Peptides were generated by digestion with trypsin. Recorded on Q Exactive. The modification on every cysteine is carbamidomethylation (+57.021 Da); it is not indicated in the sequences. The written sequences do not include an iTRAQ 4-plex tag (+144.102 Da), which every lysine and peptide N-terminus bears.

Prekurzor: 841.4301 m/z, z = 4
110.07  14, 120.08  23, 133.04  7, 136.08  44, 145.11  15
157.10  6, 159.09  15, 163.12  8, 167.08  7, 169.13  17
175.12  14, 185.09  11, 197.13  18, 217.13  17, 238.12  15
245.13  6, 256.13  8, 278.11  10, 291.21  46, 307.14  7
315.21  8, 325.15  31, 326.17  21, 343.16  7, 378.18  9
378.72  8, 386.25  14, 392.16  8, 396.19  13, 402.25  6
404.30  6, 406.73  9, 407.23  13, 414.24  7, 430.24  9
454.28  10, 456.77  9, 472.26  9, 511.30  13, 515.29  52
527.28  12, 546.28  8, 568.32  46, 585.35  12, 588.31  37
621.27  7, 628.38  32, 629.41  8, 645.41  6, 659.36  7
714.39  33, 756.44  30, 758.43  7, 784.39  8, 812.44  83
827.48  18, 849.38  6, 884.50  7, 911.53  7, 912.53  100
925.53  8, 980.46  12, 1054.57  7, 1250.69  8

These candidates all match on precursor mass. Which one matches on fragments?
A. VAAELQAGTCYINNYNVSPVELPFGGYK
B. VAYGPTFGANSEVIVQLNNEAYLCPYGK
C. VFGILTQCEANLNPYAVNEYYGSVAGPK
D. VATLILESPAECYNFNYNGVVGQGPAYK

Option: A; peptide: VAAELQAGTCYINNYNVSPVELPFGGYK. Compare the matched b and y ions: 16 for A, 3 for B, 1 for C and 3 for D.

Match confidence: very strong, 99%
Annotation: 291.21 y1+, 454.28 y2+, 511.30 y3+, 568.32 y4+, 812.44 y6+, 406.73 y6++, 925.53 y7+, 1054.57 y8+, 1250.69 y10+, 315.21 b2+, 386.25 b3+, 515.29 b4+, 628.38 b5+, 756.44 b6+, 827.48 b7+, 884.50 b8+, 157.10 int SP-CO, 167.08 int SP-H2O, 169.13 int PV-CO, 185.09 int SP, 197.13 int PV, 217.13 int PF-CO, 245.13 int PF, 278.11 int NY, 326.17 int PVE, 392.16 int NNY, 120.08 immonium F, 133.04 immonium C(cam), 136.08 immonium Y, 145.11 tag ion